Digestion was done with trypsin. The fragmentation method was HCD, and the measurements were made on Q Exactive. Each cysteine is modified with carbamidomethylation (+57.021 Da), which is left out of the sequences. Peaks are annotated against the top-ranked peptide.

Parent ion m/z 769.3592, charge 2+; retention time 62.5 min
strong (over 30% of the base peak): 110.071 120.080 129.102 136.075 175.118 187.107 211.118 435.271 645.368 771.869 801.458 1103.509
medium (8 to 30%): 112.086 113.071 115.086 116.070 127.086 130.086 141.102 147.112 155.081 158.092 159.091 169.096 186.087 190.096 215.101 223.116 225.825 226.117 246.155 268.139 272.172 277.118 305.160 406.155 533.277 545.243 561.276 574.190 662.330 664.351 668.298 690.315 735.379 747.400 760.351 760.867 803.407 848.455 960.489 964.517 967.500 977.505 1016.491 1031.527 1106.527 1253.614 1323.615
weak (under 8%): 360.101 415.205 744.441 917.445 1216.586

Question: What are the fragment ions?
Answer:
y1 +R: 175.118
y2 +A: 246.155
y6: 645.368
y7 +V: 744.441
y8 +G: 801.458
y9 +Y: 964.517
y12 +DDE: 1323.615
b2 +DV: 215.101
b5 +DDE: 574.190
y1-NH3: 158.092
a2: 187.107
precursor-H2O^2+: 760.351
int. DDE: 360.101
imm R-NH3: 112.086
imm Y: 136.075

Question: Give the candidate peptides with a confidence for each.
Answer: DVDDEYGVSQALAR
Est. probability: 99%

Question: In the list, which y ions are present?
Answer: y1, y2, y6, y7, y8, y9 and y12.

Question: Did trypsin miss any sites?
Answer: No, none.

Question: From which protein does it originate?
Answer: SWI/SNF-related matrix-associated actin-dependent regulator of chromatin subfamily A member 4 (SMARCA4, P51532), residues 713 to 726.

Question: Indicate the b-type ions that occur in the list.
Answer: b2 and b5.